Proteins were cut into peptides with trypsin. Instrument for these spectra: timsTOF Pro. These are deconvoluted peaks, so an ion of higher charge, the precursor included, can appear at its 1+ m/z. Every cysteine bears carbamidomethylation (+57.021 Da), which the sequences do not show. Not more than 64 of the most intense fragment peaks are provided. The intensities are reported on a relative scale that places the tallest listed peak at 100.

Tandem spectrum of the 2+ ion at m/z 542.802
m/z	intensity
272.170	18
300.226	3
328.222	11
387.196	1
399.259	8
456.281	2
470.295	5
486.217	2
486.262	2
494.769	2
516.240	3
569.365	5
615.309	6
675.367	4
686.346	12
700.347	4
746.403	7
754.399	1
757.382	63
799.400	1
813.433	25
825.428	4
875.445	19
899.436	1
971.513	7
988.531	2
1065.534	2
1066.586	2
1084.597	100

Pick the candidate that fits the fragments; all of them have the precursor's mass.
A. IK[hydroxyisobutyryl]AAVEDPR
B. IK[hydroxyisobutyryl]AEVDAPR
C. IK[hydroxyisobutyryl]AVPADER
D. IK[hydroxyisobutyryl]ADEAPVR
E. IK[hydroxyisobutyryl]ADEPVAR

Option A.

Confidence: high
Identified fragments: 272.170 [y2], 300.226 [a2], 328.222 [b2], 387.196 [y3], 399.259 [b3], 456.281 [int K[hydroxyisobutyryl]AAV], 470.295 [b4], 486.262 [y8++], 516.240 [y4], 569.365 [b5], 615.309 [y5], 686.346 [y6], 757.382 [y7], 813.433 [b7], 971.513 [y8], 1084.597 [parent]